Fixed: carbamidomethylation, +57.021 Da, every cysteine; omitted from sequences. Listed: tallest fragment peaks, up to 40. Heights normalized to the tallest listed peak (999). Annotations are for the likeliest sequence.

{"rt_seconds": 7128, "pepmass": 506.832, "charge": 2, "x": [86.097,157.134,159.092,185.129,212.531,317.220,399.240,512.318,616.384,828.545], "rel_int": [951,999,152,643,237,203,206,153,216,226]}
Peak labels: 317.220 [y(3)+] | 616.384 [y(5)+] | 828.545 [y(7)+] | 185.129 [b(2)+] | 157.134 [a(2)+] | 399.240 [int(LVW)] | 86.097 [imm L/I] | 159.092 [imm W]
Match: ALLVWLLGK (very likely)
Elemental formula: C51H85N11O10 | Theoretical neutral mass: 1011.6481 Da | Explained intensity: 90% | Bond coverage: 3 of 8 | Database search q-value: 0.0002 | Source protein: Ornithine carbamoyltransferase (argF, A0ACD4B9J5) | Location: 298-306 | Neutral mass: 1011.649 Da

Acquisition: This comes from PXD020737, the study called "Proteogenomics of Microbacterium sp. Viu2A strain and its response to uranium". Biological source: Microbacterium sp. Sample details: strain: Viu2A. The peptides result from digestion with trypsin. Instrument | Q Exactive HF.